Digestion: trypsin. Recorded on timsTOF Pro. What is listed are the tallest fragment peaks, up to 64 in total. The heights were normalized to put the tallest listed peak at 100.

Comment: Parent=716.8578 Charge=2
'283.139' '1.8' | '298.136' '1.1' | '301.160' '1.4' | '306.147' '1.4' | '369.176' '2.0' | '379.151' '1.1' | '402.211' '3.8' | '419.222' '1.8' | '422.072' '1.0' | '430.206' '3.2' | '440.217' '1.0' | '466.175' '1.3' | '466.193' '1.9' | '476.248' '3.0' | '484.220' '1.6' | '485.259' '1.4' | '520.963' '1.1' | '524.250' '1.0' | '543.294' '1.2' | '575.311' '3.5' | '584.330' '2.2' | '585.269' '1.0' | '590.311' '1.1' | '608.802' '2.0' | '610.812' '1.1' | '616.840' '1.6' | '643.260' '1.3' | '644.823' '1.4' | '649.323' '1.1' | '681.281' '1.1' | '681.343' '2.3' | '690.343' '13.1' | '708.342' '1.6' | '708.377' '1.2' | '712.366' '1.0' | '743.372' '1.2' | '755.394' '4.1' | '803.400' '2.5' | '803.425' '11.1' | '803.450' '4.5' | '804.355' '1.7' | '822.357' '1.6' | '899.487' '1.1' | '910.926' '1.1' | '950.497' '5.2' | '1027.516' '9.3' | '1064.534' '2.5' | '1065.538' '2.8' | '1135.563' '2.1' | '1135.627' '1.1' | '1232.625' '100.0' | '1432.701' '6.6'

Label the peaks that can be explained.
internal PAN 283.14, b3 298.14, b4 369.18, y9^2 402.21, y5 419.22, internal PANF 430.21, b5-NH3 466.19, y6 476.25, y11-NH3^2 524.25, internal PANFL 543.29, y7 575.31, y14^2 681.34, y8 690.34, parent-NH3^2 708.34, b7 743.37, y9 803.43, y10 950.50, y11 1064.53, y11 isotope 1065.54, y12 1135.56, y13 1232.63, parent 1432.70

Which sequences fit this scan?
AEPANFLDVGGGASK
Estimated probability: 99%

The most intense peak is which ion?
What appears at m/z 1232.625 is y13, namely the last 13 residues (PANFLDVGGGASK), charge 1+.

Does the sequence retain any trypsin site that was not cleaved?
Count: 0.